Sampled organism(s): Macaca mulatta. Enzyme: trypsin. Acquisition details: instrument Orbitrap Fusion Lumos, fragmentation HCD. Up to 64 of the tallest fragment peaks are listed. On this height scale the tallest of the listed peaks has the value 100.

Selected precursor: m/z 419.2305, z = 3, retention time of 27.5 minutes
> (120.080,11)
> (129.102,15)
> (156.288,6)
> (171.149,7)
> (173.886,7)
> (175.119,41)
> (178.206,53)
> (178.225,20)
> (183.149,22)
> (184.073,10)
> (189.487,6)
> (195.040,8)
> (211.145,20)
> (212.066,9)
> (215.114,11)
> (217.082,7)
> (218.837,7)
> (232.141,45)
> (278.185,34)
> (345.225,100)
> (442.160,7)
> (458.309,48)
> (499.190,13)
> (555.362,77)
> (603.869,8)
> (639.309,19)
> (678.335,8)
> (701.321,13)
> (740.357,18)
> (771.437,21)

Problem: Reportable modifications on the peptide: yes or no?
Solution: The answer is no.

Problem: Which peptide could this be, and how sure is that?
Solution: NNQKSEPLIGR, probability 0.99

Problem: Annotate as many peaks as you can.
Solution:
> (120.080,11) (?)
> (129.102,15) (?)
> (156.288,6) (?)
> (171.149,7) (?)
> (173.886,7) (?)
> (175.119,41) (y1)
> (178.206,53) (?)
> (178.225,20) (?)
> (183.149,22) (internal PL-CO)
> (184.073,10) (?)
> (189.487,6) (?)
> (195.040,8) (?)
> (211.145,20) (internal PL)
> (212.066,9) (b2-NH3)
> (215.114,11) (y2-NH3)
> (217.082,7) (internal SE)
> (218.837,7) (?)
> (232.141,45) (y2)
> (278.185,34) (y5²⁺)
> (345.225,100) (y3)
> (442.160,7) (?)
> (458.309,48) (y4)
> (499.190,13) (?)
> (555.362,77) (y5)
> (603.869,8) (?)
> (639.309,19) (?)
> (678.335,8) (?)
> (701.321,13) (b6)
> (740.357,18) (?)
> (771.437,21) (y7)

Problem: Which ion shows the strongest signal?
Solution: That's y3 at m/z 345.225, in other words the last 3 residues (IGR), charge 1+.